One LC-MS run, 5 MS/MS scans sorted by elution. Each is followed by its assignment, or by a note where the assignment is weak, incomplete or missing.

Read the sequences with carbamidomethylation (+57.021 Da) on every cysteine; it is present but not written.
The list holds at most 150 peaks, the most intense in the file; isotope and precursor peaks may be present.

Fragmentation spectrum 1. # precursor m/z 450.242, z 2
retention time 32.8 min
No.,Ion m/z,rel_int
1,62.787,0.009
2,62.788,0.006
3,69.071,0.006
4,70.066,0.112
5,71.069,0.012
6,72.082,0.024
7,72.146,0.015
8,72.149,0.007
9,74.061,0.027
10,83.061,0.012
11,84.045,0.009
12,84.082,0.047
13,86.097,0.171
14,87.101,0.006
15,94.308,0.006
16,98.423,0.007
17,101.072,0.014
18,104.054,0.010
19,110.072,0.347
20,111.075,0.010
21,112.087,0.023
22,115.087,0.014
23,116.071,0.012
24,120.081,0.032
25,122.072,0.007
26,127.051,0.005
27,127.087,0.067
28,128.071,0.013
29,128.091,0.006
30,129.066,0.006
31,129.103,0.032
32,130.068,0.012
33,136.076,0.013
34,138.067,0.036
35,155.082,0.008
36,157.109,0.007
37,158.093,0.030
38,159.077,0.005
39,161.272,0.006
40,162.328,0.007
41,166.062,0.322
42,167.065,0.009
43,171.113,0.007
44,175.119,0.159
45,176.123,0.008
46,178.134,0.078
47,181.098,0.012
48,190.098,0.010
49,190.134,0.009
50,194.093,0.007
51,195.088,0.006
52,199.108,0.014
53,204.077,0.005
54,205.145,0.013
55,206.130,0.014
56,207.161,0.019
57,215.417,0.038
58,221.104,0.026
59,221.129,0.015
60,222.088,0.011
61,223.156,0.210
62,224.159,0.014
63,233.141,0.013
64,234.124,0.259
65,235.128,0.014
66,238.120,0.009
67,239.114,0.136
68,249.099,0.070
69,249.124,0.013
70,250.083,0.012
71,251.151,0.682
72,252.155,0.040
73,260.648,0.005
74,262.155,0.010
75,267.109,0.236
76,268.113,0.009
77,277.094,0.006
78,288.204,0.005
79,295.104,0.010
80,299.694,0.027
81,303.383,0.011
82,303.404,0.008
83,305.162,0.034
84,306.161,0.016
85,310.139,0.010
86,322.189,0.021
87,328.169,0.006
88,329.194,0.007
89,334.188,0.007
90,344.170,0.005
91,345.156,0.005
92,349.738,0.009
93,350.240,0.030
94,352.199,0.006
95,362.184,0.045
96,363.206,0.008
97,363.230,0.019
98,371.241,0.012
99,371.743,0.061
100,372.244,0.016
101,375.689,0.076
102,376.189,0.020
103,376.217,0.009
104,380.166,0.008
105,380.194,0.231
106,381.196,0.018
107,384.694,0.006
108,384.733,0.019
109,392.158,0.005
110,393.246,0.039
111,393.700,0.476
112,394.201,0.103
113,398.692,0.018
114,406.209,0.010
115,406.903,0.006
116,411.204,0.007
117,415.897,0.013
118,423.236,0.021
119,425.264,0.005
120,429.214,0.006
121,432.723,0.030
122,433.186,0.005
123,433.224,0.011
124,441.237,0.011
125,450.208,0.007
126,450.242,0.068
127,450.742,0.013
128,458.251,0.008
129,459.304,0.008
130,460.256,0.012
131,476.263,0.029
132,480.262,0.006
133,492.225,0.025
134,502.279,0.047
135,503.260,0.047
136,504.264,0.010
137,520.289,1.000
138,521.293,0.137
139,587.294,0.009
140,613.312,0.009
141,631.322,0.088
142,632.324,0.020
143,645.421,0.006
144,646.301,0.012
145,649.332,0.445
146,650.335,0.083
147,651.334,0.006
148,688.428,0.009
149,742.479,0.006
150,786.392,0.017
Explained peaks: 520.289 [y4]; 251.151 [b2]; 393.700 [y6(2+)]; 649.332 [y5]; 110.072 [imm(H)]; 267.109 [internal HE]; 380.194 [b3]; 223.156 [a2]; 86.097 [imm(L/I)]; 175.119 [y1]; 521.293 [y4 iso1]; 239.114 [internal HE-28]; 70.066 [imm(P)]; 394.201 [y6(2+) iso1]; 631.322 [y5-18]; 650.335 [y5 iso1]; 249.099 [internal HE-18]; 450.242 [parent(2+)]; 502.279 [y4-18]; 503.260 [y4-17]; 362.184 [b3-18]; 252.155 [b2 iso1]; 305.162 [y2-17]; 120.081 [imm(F)]; 158.093 [y1-17]; 74.061 [imm(T)]; 112.087 [imm(R-17)]; 322.189 [y2]; 423.236 [y3]; 632.324 [y5-18 iso1]; 381.196 [b3 iso1]; 786.392 [y6]; 221.129 [internal TF-28]; 224.159 [a2 iso1]; 199.108 [internal PT]; 249.124 [internal TF]; 450.742 [parent(2+) iso1]; 233.141 [b2-18]; 181.098 [internal PT-18]; 71.069 [imm(P) iso1]; 441.237 [parent-18(2+)]; 111.075 [imm(H) iso1]; 504.264 [y4-17 iso1]; 406.209 [y3-17]; 268.113 [internal HE iso1]; 84.045 [imm(E-18)]; 176.123 [y1 iso1]; 171.113 [internal PT-28]; 157.109 [y1-18]; 651.334 [y5 iso2]; 352.199 [a3]; 384.694 [y6-18(2+)]; 87.101 [imm(L/I) iso1]; 260.648 [y4(2+)]
Best candidate: IHEPTFR, 50%; or LHEPTFR, 50%
Neutral mass: 898.469 Da

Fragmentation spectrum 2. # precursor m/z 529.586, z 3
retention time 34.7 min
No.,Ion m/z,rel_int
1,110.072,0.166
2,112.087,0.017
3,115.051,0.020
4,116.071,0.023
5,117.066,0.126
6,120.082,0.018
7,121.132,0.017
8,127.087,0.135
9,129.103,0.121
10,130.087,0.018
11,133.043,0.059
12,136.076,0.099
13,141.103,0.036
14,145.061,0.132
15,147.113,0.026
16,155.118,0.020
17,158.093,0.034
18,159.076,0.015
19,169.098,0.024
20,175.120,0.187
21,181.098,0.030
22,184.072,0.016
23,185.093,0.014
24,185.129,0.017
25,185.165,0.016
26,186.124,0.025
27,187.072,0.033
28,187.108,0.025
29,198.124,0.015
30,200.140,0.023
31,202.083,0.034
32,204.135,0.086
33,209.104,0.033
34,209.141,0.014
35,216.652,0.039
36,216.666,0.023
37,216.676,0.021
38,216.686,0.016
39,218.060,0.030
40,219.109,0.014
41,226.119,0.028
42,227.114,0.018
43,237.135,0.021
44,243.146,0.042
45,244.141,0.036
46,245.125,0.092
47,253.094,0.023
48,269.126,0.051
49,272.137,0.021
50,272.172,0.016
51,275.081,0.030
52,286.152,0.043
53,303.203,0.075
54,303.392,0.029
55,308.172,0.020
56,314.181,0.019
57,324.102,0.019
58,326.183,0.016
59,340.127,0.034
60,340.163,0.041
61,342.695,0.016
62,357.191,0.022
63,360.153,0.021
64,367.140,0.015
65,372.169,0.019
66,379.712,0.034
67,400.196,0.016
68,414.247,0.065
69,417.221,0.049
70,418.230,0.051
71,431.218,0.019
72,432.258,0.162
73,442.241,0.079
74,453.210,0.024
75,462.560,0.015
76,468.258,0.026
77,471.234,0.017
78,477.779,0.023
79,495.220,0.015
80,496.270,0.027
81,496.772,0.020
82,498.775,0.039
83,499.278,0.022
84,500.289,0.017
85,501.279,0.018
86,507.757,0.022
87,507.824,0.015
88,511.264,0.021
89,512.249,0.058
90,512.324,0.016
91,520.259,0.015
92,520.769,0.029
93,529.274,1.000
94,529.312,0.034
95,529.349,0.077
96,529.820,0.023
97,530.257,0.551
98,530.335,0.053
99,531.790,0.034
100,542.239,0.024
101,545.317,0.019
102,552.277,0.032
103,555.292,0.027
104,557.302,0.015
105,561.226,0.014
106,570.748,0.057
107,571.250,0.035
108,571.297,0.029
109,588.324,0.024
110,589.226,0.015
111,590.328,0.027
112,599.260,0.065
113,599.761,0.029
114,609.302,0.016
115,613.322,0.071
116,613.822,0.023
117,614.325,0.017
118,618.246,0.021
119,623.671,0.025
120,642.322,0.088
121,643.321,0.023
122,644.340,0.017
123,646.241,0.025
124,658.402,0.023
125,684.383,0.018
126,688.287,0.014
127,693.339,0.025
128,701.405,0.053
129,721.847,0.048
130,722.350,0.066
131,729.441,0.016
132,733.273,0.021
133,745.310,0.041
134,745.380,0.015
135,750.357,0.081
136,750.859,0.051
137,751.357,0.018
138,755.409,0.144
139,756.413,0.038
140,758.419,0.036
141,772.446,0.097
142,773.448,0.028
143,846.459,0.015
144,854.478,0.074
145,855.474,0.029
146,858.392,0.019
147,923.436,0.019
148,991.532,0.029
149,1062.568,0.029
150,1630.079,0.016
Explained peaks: 110.072 [imm(H)]; 755.409 [y7]; 145.061 [b2]; 117.066 [a2]; 129.103 [y1-18]; 136.076 [imm(Y)]; 642.322 [y6]; 204.135 [y2]; 750.357 [y14(2+)]; 303.203 [y3]; 854.478 [y8]; 613.322 [y11(2+)]; 722.350 [y13(2+) iso1]; 133.043 [imm(C(cam))]; 750.859 [y14(2+) iso1]; 418.230 [y4]; 721.847 [y13(2+)]; 756.413 [y7 iso1]; 340.127 [internal SHD]; 531.790 [y10(2+)]; 202.083 [b3]; 275.081 [internal GGC]; 991.532 [y9]; 1062.568 [y10]; 855.474 [y8 iso1]; 496.270 [y9(2+)]; 555.292 [y5]; 147.113 [y1]; 693.339 [y12(2+)]; 187.108 [y2-17]; 186.124 [y2-18]; 453.210 [internal ISHD]; 613.822 [y11(2+) iso1]; 643.321 [y6 iso1]; 733.273 [b7]; 496.772 [y9(2+) iso1]; 308.172 [internal AHV]; 372.169 [internal YAH]; 751.357 [y14(2+) iso2]; 130.087 [y1-17]; 614.325 [y11(2+) iso2]; 471.234 [internal YAHV]; 184.072 [b3-18]; 367.140 [b7(2+)]; 462.560 [y12(3+)]
Best candidate: SGGCYAHVISHDVGK, 99%
Source protein: Large ribosomal subunit protein uL2 (rpl2, Q6LX08)
Neutral mass: 1585.736 Da

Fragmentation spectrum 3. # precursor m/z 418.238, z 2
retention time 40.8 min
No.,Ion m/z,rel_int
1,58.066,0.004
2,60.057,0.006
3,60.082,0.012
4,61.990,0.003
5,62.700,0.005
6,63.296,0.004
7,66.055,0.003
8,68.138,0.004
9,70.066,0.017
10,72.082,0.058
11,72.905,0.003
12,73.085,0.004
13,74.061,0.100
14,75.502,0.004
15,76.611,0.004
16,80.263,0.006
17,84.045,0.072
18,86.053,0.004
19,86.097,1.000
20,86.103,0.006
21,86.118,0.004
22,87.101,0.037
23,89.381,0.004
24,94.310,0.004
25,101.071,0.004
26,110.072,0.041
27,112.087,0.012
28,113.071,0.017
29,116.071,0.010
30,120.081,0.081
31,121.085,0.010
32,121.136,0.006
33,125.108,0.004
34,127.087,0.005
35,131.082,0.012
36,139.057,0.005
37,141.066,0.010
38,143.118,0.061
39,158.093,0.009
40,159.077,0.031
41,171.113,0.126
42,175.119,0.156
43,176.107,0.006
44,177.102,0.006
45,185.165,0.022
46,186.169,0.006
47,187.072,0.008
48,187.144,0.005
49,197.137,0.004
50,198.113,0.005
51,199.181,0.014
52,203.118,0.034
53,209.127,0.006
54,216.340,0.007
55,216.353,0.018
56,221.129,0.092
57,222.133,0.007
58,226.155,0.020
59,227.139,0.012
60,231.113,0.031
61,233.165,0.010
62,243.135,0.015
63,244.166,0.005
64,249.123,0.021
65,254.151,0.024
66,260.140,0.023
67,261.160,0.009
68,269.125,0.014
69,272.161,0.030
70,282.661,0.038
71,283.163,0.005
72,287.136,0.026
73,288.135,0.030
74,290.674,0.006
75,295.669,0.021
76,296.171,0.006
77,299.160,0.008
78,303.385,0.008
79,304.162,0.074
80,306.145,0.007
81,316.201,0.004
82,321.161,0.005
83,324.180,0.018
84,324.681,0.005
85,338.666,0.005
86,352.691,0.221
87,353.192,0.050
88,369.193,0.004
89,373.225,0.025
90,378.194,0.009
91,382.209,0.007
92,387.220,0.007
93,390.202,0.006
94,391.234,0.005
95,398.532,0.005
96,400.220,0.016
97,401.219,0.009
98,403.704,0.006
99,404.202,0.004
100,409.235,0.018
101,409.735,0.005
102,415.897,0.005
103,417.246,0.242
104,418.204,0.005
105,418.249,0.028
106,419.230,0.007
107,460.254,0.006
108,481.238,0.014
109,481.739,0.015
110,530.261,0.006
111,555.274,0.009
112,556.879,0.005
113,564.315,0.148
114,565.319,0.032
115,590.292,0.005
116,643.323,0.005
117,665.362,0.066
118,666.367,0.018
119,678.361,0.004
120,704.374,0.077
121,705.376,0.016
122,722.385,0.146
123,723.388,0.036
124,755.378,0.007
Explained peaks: 86.097 [imm(L/I)]; 352.691 [y6-18(2+)]; 175.119 [y1]; 564.315 [y4]; 722.385 [y6]; 171.113 [b2]; 74.061 [imm(T)]; 221.129 [internal TF-28]; 120.081 [imm(F)]; 704.374 [y6-18]; 304.162 [y2]; 84.045 [imm(E-18)]; 665.362 [y5]; 143.118 [a2]; 353.192 [y6-18(2+) iso1]; 282.661 [y4(2+)]; 87.101 [imm(L/I) iso1]; 723.388 [y6 iso1]; 565.319 [y4 iso1]; 231.113 [internal TF-18]; 159.077 [internal GT]; 288.135 [internal GTF-18]; 272.161 [b3]; 287.136 [y2-17]; 254.151 [b3-18]; 249.123 [internal TF]; 409.235 [parent-18(2+)]; 324.180 [y5-18(2+)]; 666.367 [y5 iso1]; 705.376 [y6-18 iso1]; 400.220 [y3-17]; 243.135 [internal IE]; 112.087 [imm(R-17)]; 131.082 [internal GT-28]; 233.165 [internal FI-28]; 141.066 [internal GT-18]; 121.085 [imm(F) iso1]; 158.093 [y1-17]; 261.160 [internal FI]; 306.145 [internal GTF]; 419.230 [internal GTFI]; 222.133 [internal TF-28 iso1]; 390.202 [internal FIE]; 283.163 [y4(2+) iso1]; 324.681 [y5-18(2+) iso1]; 409.735 [parent-18(2+) iso1]; 244.166 [a3]
Best candidate: LGTFIER, 98%
Source protein: CCA-adding enzyme (cca, Q6LYP1)
Neutral mass: 834.461 Da

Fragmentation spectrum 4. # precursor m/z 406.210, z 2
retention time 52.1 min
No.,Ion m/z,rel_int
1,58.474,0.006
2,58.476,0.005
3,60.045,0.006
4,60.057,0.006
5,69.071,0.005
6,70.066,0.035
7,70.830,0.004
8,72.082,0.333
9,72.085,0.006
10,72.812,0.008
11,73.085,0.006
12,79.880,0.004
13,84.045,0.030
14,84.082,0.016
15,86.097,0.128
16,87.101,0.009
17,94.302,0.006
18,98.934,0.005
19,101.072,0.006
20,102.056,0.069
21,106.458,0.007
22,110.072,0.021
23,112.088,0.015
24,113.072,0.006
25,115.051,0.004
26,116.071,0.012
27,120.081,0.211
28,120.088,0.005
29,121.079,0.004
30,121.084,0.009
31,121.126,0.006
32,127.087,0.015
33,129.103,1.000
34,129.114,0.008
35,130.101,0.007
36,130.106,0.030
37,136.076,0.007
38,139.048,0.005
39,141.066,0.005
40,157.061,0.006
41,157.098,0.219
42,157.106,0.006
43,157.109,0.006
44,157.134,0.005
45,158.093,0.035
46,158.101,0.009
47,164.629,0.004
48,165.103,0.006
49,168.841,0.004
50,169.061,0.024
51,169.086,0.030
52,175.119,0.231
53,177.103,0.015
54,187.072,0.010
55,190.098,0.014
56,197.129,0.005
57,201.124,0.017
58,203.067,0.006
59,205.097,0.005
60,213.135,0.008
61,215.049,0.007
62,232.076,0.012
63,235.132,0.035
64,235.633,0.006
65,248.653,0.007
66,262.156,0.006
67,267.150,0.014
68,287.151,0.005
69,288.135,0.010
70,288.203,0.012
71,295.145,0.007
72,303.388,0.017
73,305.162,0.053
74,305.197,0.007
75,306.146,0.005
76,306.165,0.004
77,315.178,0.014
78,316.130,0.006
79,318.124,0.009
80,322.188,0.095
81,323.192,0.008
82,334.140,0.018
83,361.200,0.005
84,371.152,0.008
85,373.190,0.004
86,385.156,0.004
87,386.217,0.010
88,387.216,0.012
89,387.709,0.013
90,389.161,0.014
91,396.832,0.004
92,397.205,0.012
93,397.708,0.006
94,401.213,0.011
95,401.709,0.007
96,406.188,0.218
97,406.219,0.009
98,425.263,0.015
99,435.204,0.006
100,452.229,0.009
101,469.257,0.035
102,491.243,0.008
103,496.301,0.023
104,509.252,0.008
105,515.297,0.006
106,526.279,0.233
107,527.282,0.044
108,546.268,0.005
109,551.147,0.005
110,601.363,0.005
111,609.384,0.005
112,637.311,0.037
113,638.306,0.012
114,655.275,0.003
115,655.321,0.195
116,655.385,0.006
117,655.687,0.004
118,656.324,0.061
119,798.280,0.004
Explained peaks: 129.103 [a2]; 72.082 [imm(V)]; 526.279 [y4]; 175.119 [y1]; 157.098 [b2]; 120.081 [imm(F)]; 655.321 [y5]; 322.188 [y2]; 102.056 [imm(E)]; 656.324 [y5 iso1]; 305.162 [y2-17]; 527.282 [y4 iso1]; 469.257 [y3]; 158.093 [y1-17]; 84.045 [imm(E-18)]; 130.106 [a2 iso1]; 169.061 [internal EG-18]; 334.140 [internal EGF]; 112.088 [imm(R-17)]; 177.103 [internal GF-28]; 267.150 [internal FF-28]; 397.205 [parent-18(2+)]; 187.072 [internal EG]; 452.229 [y3-17]; 121.084 [imm(F) iso1]; 323.192 [y2 iso1]; 129.114 [imm(R)]; 509.252 [y4-17]; 295.145 [internal FF]; 397.708 [parent-18(2+) iso1]; 73.085 [imm(V) iso1]; 316.130 [internal EGF-18]; 157.109 [y1-18]; 205.097 [internal GF]; 306.165 [y2-17 iso1]
Best candidate: GVEGFFR, 99%
Neutral mass: 810.405 Da

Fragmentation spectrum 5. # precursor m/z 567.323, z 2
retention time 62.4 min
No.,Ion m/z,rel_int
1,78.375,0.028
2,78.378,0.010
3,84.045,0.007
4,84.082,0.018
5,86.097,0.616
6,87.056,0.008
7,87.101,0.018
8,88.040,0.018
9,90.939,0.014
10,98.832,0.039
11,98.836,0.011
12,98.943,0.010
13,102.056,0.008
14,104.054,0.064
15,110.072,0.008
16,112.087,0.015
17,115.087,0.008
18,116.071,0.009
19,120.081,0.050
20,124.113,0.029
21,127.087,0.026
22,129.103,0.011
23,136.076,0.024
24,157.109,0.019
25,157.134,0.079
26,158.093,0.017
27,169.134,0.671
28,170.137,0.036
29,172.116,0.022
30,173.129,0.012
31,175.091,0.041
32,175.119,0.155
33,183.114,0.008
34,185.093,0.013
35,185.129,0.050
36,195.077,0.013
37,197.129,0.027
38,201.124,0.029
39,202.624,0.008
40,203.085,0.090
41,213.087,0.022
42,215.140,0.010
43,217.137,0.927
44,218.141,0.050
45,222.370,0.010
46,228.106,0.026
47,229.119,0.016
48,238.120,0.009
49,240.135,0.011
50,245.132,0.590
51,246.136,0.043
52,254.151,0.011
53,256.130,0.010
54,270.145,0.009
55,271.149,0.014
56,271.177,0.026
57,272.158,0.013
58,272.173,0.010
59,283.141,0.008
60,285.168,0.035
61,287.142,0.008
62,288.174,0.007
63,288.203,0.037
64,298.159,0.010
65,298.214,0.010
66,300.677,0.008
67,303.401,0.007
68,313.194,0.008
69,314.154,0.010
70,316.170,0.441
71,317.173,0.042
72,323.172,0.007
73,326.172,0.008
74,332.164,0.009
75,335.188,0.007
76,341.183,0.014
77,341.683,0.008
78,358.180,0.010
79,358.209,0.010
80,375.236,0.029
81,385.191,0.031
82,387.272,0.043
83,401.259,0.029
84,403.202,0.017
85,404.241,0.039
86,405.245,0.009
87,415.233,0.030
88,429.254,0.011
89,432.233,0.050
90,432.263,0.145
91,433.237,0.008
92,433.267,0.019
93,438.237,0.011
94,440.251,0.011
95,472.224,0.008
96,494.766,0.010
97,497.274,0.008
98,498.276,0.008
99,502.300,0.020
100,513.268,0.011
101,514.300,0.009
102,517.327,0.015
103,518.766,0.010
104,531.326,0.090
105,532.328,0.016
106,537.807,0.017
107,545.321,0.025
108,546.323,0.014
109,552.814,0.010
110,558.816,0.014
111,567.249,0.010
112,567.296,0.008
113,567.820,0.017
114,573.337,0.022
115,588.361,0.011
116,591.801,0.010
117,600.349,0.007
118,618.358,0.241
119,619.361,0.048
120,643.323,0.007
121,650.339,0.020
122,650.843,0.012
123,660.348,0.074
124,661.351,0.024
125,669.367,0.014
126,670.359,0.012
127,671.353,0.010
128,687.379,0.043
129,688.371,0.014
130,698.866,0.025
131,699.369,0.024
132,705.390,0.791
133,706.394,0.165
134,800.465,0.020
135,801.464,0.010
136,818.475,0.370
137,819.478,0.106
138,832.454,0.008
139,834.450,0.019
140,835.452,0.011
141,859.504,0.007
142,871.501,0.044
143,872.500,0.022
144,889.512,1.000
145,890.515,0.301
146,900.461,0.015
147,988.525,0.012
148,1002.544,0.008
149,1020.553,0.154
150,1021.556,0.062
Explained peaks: 889.512 [y9]; 217.137 [a2]; 705.390 [y7]; 86.097 [imm(L/I)]; 245.132 [b2]; 316.170 [b3]; 818.475 [y8]; 890.515 [y9 iso1]; 618.358 [y6]; 706.394 [y7 iso1]; 175.119 [y1]; 1020.553 [y10]; 819.478 [y8 iso1]; 531.326 [y5]; 203.085 [internal MA]; 157.134 [internal AL-28]; 104.054 [imm(M)]; 1021.556 [y10 iso1]; 185.129 [internal AL]; 218.141 [a2 iso1]; 619.361 [y6 iso1]; 871.501 [y9-18]; 687.379 [y7-18]; 246.136 [b2 iso1]; 317.173 [b3 iso1]; 175.091 [internal MA-28]; 288.203 [y2]; 415.233 [y4-17]; 401.259 [a4]; 375.236 [y3]; 201.124 [internal LS]; 271.177 [y2-17]; 872.500 [y9-18 iso1]; 800.465 [y8-18]; 157.109 [y1-18]; 87.101 [imm(L/I) iso1]; 403.202 [internal MALS]; 158.093 [y1-17]; 532.328 [y5 iso1]; 112.087 [imm(R-17)]; 173.129 [internal LS-28]; 429.254 [b4]; 358.209 [y3-17]; 801.464 [y8-18 iso1]; 298.159 [b3-18]; 514.300 [y5-17]; 300.677 [y6-18(2+)]; 1002.544 [y10-18]; 183.114 [internal LS-18]; 600.349 [y6-18]; 288.174 [a3]
Best candidate: IMALSSVGSLR, 99%
Neutral mass: 1132.631 Da

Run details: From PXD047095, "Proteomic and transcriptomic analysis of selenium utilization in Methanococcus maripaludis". The sample was sourced from Methanococcus maripaludis. The sample: strain: JJ (DSM 2067); genome: CP026606; material: cells; medium: McSe medium. Enzymatic digestion was performed using trypsin. Setup: Q Exactive, HCD.